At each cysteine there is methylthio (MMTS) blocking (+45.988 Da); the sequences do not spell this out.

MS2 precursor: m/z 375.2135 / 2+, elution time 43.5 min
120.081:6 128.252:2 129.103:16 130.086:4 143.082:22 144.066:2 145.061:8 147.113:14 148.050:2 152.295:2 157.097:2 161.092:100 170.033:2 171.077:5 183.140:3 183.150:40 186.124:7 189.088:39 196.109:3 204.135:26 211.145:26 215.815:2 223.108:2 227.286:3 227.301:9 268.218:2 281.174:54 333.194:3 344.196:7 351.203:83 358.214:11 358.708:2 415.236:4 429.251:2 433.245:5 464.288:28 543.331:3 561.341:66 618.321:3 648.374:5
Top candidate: TSPIFGK
Match confidence: firm
Formula: C35H56N8O10
Error: +0.7 ppm
Share of listed intensity explained: 86%
Order not fixed by the main ion series: none
Ions assigned: 120.081 [F immonium], 129.103 [y1-H2O], 130.086 [y1-NH3], 147.113 [y1], 161.092 [a2], 171.077 [b2-H2O], 183.150 [internal-PI-CO], 186.124 [y2-H2O], 189.088 [b2], 204.135 [y2], 211.145 [internal-PI], 281.174 [y5(2+)], 333.194 [y3-H2O], 351.203 [y3], 358.214 [internal-PIF], 415.236 [internal-PIFG], 464.288 [y4], 561.341 [y5], 648.374 [y6]

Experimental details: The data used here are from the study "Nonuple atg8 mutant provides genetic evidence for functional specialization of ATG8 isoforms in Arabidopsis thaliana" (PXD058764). Organism(s): Arabidopsis thaliana. The sample: strain: Col-0; material: seedlings, 7-day-old; extract: streptavidin pull-down of biotinylated proteins, on-bead trypsin digest. Digestion: trypsin. Instrument: Orbitrap Exploris 480 (fragmentation by HCD).